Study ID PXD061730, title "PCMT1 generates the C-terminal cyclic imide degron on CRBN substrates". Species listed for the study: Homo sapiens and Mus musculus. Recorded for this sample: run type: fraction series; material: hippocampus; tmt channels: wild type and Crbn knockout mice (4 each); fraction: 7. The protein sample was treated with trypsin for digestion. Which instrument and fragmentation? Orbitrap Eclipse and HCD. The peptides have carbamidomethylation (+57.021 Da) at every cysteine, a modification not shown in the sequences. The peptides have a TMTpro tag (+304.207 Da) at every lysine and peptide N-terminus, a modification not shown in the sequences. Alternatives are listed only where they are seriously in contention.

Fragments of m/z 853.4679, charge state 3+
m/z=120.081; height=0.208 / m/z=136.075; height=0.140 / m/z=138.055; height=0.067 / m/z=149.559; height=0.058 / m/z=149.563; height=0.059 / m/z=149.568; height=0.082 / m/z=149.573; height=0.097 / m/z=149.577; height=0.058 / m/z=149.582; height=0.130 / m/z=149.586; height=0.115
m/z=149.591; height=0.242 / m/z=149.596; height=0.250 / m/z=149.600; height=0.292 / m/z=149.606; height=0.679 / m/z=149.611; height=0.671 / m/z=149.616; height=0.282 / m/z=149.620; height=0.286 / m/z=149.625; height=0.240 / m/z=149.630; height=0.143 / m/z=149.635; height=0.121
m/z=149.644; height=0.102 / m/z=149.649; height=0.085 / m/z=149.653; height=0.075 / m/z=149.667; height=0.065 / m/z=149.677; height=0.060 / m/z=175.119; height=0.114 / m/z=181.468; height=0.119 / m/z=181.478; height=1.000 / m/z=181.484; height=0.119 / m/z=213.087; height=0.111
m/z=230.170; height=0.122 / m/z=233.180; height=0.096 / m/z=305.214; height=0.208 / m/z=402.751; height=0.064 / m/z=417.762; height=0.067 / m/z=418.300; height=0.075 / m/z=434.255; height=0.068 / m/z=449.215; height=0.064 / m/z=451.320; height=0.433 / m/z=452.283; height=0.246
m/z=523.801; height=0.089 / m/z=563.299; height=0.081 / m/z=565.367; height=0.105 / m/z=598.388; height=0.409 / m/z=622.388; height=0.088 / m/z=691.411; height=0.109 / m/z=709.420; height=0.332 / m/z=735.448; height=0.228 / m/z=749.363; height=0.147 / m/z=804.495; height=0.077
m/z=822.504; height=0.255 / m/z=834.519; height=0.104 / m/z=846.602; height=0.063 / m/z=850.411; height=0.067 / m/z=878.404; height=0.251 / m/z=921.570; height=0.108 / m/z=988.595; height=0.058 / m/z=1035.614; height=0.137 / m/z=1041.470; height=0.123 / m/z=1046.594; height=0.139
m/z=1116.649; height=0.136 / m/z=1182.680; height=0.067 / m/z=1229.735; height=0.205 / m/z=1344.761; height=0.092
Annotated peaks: {"y1": 451.320, "y2": 598.388, "y3": 735.448, "y4": 834.519, "y4(2+)": 417.762, "y6": 1046.594, "y6(2+)": 523.801, "b1": 452.283, "b2": 565.367, "b3": 622.388, "b4": 709.420, "b5": 822.504, "b6": 921.570, "b7": 1035.614, "b8": 1182.680, "b4-H2O": 691.411, "b5-H2O": 804.495, "internal PDVH": 449.215, "Imm-F": 120.081, "whole tag": 305.214}
Proposed peptides:
- FLGSIVNFSQDPDVHFK | firm
Modified residues: only the fixed ones
Precursor mass error: -0.3 ppm
Backbone bonds with an ion: 13 of 16
Precursor neutral mass: 2557.382 Da
Peptide ends: one end was not made by the enzyme
Residues whose order the peaks leave open: S9-D11, P12-D13